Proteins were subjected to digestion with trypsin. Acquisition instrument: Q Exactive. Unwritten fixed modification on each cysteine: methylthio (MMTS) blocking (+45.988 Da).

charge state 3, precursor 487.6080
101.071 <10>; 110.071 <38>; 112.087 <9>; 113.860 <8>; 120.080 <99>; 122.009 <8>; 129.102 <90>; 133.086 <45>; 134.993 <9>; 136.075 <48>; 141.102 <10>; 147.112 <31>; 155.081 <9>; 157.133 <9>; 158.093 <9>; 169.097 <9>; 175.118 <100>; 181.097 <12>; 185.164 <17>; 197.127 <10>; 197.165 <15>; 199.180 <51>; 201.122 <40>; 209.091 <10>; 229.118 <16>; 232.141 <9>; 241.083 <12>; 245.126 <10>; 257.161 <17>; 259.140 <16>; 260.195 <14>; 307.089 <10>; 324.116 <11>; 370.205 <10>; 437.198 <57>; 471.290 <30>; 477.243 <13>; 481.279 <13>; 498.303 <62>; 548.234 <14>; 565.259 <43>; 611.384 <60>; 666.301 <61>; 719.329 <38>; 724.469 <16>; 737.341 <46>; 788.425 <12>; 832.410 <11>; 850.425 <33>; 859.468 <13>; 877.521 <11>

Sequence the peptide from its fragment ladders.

The precursor, m/z 487.6080 with charge state 3+, has neutral mass 1459.802 Da.

Reading from the C-terminal end, the y series starts at water plus a proton (19.018):
y1 175.118: +156.100 = R
y2 324.116: +148.998 = C(+45.99)
y3 437.198: +113.082 = L/I
y4 565.259: +128.061 = Q
y5 666.301: +101.042 = T
y6 737.341: +71.040 = A
y7 850.425: +113.084 = L/I
Last y ion to whole peptide (MH+): 610.38 = a stretch of undetermined residues

Series: b; read from: N-terminus; start: a proton (1.007):
b2 257.161: +256.154 = a gap that could be K + Q
b4 498.303: +241.142 = a gap that could be L/I + Q
b5 611.384: +113.081 = L/I
b6 724.469: +113.085 = L/I

From these steps alone: <gap 256.154><gap 241.142>LLATQLCR. Leu and Ile weigh the same, so both are written L.

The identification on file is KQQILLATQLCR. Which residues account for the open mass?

256.154 = KQ (calculated 256.154)
241.142 = QI (calculated 241.143)
Its calculated mass is 1459.800 Da, and the precursor gives 1459.802.

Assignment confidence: secure
Fragment assignments: 101.071 is imm Q | 112.087 is imm R-NH3 | 120.080 is b2-H2O 2+ | 158.093 is y1-NH3 | 175.118 is y1 | 257.161 is b2 | 307.089 is y2-NH3 | 324.116 is y2 | 370.205 is QQI internal | 437.198 is y3 | 481.279 is b4-NH3 | 498.303 is b4 | 548.234 is y4-NH3 | 565.259 is y4 | 611.384 is b5 | 666.301 is y5 | 719.329 is y6-H2O | 724.469 is b6 | 737.341 is y6 | 832.410 is y7-H2O | 850.425 is y7